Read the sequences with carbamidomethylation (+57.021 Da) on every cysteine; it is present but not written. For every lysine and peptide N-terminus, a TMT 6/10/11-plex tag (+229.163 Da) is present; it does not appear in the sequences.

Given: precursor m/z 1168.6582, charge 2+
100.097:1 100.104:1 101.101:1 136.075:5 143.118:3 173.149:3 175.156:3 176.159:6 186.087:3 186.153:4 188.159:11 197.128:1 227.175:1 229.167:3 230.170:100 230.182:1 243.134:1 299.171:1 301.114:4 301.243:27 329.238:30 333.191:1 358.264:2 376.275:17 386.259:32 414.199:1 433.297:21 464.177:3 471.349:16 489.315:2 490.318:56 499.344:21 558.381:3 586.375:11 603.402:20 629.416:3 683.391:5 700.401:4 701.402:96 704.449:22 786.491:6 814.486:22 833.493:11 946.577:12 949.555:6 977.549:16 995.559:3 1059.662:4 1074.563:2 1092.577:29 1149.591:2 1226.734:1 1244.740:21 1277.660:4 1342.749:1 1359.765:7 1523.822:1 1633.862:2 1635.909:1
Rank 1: VGLSDLYN[Deamidated]GQILETIGGK (99%)
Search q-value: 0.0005 | Species: Mus musculus | Observed mass: 2335.302 Da | Stretches of unproven order: none
Interpreted peaks:
100.097 1 ?
100.104 1 ?
101.101 1 ?
136.075 5 Imm-Y
143.118 3 ?
173.149 3 ?
175.156 3 ?
176.159 6 ?
186.087 3 GQ internal
186.153 4 ?
188.159 11 ?
197.128 1 ?
227.175 1 IL internal
229.167 3 ?
230.170 100 whole tag
230.182 1 ?
243.134 1 LE internal
299.171 1 GQI internal
301.114 4 N[Deamidated]GQ internal
301.243 27 a1
329.238 30 b1
333.191 1 ?
358.264 2 a2
376.275 17 y1
386.259 32 b2
414.199 1 N[Deamidated]GQI internal
433.297 21 y2
464.177 3 YN[Deamidated]GQ internal
471.349 16 a3
489.315 2 ?
490.318 56 y3
499.344 21 b3
558.381 3 a4
586.375 11 b4
603.402 20 y4
629.416 3 ?
683.391 5 b5-H2O
700.401 4 ?
701.402 96 b5
704.449 22 y5
786.491 6 a6
814.486 22 b6
833.493 11 y6
946.577 12 y7
949.555 6 a7
977.549 16 b7
995.559 3 ?
1059.662 4 y8
1074.563 2 b8-H2O
1092.577 29 b8
1149.591 2 b9
1226.734 1 y10-H2O
1244.740 21 y10
1277.660 4 b10
1342.749 1 y11-NH3
1359.765 7 y11
1523.822 1 ?
1633.862 2 ?
1635.909 1 y13

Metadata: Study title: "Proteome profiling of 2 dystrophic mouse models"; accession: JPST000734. The specimen is from Mus musculus. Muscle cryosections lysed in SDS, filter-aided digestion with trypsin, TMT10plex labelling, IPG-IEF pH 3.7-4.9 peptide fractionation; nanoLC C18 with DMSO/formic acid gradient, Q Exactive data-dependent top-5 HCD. Recorded for this sample: strain: C57BL/6 background; material: tibialis anterior muscle; health: mixed: healthy and Duchenne muscular dystrophy models; time: 16 weeks of age; multiplexed genotypes: wild type, mdx, mdx52 (3 mice each); fraction: IEF fraction 08. The protease here was trypsin. The instrument was Q Exactive, and the fragmentation method was HCD.